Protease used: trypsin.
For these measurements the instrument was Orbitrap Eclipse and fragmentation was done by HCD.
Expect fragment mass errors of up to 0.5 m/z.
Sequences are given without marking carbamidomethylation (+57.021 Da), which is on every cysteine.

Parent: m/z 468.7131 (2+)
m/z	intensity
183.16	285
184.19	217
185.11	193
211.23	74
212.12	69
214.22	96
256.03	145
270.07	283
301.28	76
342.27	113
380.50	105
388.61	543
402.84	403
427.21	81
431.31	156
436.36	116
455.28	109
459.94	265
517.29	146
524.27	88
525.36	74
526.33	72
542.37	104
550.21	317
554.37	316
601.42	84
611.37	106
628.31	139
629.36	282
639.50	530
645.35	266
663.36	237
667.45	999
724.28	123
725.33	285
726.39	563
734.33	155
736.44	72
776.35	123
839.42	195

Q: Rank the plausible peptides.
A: DSALNCTR (firm, 99%)

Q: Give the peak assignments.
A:
y4: 550.21
y5-H2O: 645.35
precursor-H2O++: 459.94
y5: 663.36
y6: 734.33
b3-H2O: 256.03
y3: 436.36

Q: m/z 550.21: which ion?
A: The m/z 550.21 peak is y4, meaning the last 4 residues (NCTR), charge 1+.